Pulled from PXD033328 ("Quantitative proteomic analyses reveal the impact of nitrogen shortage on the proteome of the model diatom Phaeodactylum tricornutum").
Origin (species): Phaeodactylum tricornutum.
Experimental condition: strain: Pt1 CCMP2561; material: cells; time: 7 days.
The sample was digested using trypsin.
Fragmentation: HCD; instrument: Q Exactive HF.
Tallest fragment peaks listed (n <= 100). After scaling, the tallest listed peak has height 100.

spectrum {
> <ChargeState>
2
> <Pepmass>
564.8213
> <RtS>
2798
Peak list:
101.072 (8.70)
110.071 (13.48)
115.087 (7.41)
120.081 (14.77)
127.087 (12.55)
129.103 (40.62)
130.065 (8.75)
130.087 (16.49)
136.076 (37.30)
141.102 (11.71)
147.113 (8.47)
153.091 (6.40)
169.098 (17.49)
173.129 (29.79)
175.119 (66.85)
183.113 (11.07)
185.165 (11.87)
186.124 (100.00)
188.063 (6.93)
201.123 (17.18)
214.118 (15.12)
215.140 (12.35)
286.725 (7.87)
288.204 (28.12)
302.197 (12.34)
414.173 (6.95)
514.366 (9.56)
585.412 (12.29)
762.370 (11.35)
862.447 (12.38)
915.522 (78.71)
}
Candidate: NVSNEALLLR (high)
Calculated mass: 1127.6299 Da; Intensity explained: 47%; Backbone bonds with an ion: 5 of 9; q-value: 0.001; Protein: Phosphoinositide phospholipase C (PTTT1_LOCUS14439, A0A8J9X538); Protein positions: 225-234; Precursor neutral mass: 1127.628 Da; Order not shown by the fragments: N1-V2, S3-E5
What each peak is: 175.119 -> y1, 186.124 -> a2, 214.118 -> b2, 288.204 -> y2, 514.366 -> y4, 585.412 -> y5, 915.522 -> y8